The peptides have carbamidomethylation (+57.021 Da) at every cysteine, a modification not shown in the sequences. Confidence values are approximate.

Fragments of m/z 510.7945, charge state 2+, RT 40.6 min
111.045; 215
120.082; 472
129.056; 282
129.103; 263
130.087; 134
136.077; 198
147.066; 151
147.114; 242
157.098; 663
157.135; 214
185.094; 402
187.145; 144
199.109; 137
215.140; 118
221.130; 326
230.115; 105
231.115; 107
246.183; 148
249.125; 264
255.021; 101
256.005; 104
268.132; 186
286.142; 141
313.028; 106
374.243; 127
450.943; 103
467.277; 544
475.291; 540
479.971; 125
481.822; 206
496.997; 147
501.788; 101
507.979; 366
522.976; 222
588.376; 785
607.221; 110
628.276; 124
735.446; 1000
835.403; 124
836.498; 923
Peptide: SPTFLTQVK (prob. 99%)
PTMs: none | Calculated mass: 1019.5651 Da | Precursor mass error: +9.1 ppm | Backbone bonds with an ion: 8 of 8 | Protein match: Apolipoprotein C-II (APOC2, P02655) | Organism: Homo sapiens
Ion assignments:
y1: 147.114
y2: 246.183
y3: 374.243
y4: 475.291
y5: 588.376
y6: 735.446
y7: 836.498
y8²⁺: 467.277
b2: 185.094
b3: 286.142
y1-H2O: 129.103
y1-NH3: 130.087
b3-H2O: 268.132
a2: 157.098
precursor-H2O²⁺: 501.788
internal LT-CO: 187.145
internal PT: 199.109
internal LT: 215.140
internal TF-CO: 221.130
internal TQ: 230.115
internal TF-H2O: 231.115
internal TF: 249.125
F immonium: 120.082

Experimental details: Species of origin: Homo sapiens. Method used for fragmentation: HCD.